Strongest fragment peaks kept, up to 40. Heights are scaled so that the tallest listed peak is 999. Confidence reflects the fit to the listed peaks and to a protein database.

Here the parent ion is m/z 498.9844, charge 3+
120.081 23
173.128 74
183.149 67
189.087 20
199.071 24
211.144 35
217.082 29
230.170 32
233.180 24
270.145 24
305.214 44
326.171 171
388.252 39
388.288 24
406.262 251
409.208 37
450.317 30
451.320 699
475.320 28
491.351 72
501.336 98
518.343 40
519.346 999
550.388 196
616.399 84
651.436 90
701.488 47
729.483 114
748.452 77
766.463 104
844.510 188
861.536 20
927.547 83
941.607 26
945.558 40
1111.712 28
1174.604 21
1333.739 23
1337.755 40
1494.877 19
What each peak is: 451.320 = y1 +K[TMTpro], 550.388 = y2 +V, 651.436 = y3 +T, 766.463 = y4 +D, 406.262 = b1 +[TMTpro]-T, 519.346 = b2 +L, 616.399 = b3 +P, 729.483 = b4 +L, 844.510 = b5 +D, 945.558 = b6 +T, 748.452 = y4-18, 861.536 = y5-18, 501.336 = b2-18, 927.547 = b6-18, 491.351 = a2, 701.488 = a4, 183.149 = int(LP-28), 189.087 = int(DT-28), 199.071 = int(DT-18), 211.144 = int(LP), 217.082 = int(DT), 326.171 = int(PLD), 305.214 = cleaved tag
Candidate: [TMTpro]-TLPLDTVK[TMTpro]
Probability correct: 0.99
Mods: a TMTpro tag on the N-terminus and a TMTpro tag on K8
Chemical formula: C56[13C]14H121N11[15N]4O19
Theoretical neutral mass: 1493.9314 Da
Cleavages seen: 7 of 7
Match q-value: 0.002
Protein: Microtubule-associated protein 2 (Map2, P15146)
Protein positions: 323-330
Species: Rattus norvegicus
Measured neutral mass: 1493.931 Da
Specificity: one end was not made by the enzyme

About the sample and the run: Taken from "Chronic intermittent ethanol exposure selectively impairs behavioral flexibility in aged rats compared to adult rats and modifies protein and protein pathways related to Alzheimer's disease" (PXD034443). The sample was obtained from Rattus norvegicus. Sample conditions: material: hippocampus; time: aged (70 weeks old at start); tmt mix: ethanol gavage and water gavage rats; fraction: 9. The proteins had been digested by trypsin. Instrument = Q Exactive HF.